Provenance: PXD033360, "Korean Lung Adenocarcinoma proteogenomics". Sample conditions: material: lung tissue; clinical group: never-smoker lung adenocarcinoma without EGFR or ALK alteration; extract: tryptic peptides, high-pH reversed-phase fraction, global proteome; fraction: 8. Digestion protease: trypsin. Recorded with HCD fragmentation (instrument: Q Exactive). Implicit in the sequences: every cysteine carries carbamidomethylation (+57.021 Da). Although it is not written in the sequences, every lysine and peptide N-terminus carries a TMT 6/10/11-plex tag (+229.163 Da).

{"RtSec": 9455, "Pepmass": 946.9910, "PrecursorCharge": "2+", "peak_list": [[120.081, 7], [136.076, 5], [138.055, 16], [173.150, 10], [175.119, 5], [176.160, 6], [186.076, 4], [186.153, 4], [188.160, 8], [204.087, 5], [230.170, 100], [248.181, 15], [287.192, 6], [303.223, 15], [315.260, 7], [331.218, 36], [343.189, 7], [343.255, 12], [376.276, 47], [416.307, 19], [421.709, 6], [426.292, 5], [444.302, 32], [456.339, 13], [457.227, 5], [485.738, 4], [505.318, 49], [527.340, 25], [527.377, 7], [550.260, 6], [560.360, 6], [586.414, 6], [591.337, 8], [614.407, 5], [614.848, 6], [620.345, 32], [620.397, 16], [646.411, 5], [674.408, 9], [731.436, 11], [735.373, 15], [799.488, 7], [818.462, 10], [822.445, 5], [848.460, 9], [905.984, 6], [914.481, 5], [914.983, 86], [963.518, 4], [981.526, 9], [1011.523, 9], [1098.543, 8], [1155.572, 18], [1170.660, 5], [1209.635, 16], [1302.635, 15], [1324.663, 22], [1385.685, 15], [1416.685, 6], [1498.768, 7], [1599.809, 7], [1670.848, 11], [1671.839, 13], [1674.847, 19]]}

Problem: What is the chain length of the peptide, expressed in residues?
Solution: 12 amino acid residues.

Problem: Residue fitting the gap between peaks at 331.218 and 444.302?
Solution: Spacing 113.084 -> leucine or isoleucine (L/I), residue mass 113.084.

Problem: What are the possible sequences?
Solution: {"TLM(ox)FGSYLDDEK": 0.99}

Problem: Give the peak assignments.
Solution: {"imm(F)": 120.081, "imm(Y)": 136.076, "cleaved tag": 230.170, "a1": 303.223, "b1": 331.218, "y1": 376.276, "a2": 416.307, "b2-H2O": 426.292, "b2": 444.302, "y2": 505.318, "b3-CH4SO": 527.340, "b3": 591.337, "y3": 620.345, "b4-CH4SO": 674.408, "y4": 735.373, "b6-CH4SO": 818.462, "y5": 848.460, "b7-CH4SO": 981.526, "y6": 1011.523, "y7": 1098.543, "y8": 1155.572, "b9-CH4SO": 1209.635, "y9": 1302.635, "b10-CH4SO": 1324.663, "y10-CH4SO": 1385.685, "y11-CH4SO": 1498.768}
Another precursor seems to contribute: LLASANLEEVTM(ox)K (2+, m/z 947.04): b2 456.339, b3 527.377, b4 614.407, b6 799.488, b9 1170.660